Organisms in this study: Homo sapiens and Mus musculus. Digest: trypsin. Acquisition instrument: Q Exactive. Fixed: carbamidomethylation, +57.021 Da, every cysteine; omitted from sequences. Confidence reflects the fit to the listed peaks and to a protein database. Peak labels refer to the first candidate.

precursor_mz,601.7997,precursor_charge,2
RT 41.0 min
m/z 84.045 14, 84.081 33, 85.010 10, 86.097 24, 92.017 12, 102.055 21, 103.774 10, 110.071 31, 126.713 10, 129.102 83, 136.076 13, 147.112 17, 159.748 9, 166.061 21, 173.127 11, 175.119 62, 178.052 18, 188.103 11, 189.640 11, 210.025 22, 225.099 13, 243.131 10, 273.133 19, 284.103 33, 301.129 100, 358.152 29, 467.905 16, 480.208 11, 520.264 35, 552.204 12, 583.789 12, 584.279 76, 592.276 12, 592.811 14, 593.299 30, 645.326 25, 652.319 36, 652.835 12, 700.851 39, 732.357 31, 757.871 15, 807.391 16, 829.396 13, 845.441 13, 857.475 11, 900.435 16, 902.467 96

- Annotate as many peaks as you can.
  175.119 [y(1)], 645.326 [y(6)], 732.357 [y(7)], 845.441 [y(8)], 902.467 [y(9)], 520.264 [y(10) 2+], 301.129 [b(2)], 358.152 [b(3)], 829.396 [b(8)], 273.133 [a(2)], 84.045 [imm(Q-NH3)], 86.097 [imm(L/I)], 110.071 [imm(H)], 136.076 [imm(Y)]

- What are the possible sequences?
  YHGLSPSSQAR, probability 0.99

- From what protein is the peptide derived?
  ATP-dependent DNA helicase Q4 (RECQL4, O94761, Homo sapiens), residues 319 to 329.

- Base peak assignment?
  Identity of m/z 301.129: b(2) - the first 2 residues (YH), charge 1+.

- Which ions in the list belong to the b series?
  b2, b3 and b8.

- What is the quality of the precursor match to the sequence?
  The m/z should be 601.7993 in theory, so the error is +0.7 ppm.